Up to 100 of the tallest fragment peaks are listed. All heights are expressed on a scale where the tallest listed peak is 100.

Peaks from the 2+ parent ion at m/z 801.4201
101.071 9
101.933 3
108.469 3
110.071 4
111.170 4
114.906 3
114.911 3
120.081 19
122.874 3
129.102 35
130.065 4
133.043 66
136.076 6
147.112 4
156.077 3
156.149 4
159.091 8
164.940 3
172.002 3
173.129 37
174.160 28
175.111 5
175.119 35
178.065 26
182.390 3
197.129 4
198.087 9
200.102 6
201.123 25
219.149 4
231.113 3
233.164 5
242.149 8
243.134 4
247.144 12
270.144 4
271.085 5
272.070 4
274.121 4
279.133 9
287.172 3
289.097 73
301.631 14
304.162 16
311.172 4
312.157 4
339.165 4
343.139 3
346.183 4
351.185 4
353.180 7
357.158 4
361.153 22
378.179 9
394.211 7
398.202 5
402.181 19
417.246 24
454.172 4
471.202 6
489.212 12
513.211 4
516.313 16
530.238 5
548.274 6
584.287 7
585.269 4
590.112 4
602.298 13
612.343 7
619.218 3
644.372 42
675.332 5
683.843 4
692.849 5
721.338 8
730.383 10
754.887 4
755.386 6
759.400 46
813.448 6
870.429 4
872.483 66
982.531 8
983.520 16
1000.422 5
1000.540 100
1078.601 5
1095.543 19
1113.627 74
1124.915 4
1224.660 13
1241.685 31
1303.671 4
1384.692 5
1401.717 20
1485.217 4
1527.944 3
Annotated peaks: 175.12 = y1, 304.16 = y2, 417.25 = y3, 516.31 = y4, 644.37 = y5, 759.40 = y6, 872.48 = y7, 1000.54 = y8, 1113.63 = y9, 1241.69 = y10, 1401.72 = y11, 201.12 = b2, 361.15 = b3, 489.21 = b4, 602.30 = b5, 982.53 = y8-H2O, 983.52 = y8-NH3, 1224.66 = y10-NH3, 612.34 = y10-H2O++, 1384.69 = y11-NH3, 692.85 = y11-NH3++, 343.14 = b3-H2O, 471.20 = b4-H2O, 584.29 = b5-H2O, 585.27 = b5-NH3, 173.13 = a2, 242.15 = internal QL, 243.13 = internal LE, 274.12 = internal LC(cam), 289.10 = internal C(cam)Q, 402.18 = internal LC(cam)Q, 530.24 = internal C(cam)QLQ, 101.07 = Q immonium, 133.04 = C(cam) immonium
Best match: SLC(cam)QLQLDQVLER
ID confidence: 99%
Molecular formula: C67H116N20O23S | Calculated mass: 1600.8243 Da | Error: +0.8 ppm | Explained intensity: 67% | Residues whose order the peaks leave open: S1-L2

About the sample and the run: The sample analysed here came from Xenopus laevis. Recorded for this sample: material: calvaria bone (frontoparietal); time: stage NF60 (metamorphic tadpole). Protein digestion was performed with trypsin. Instrument: Q Exactive HF-X, HCD.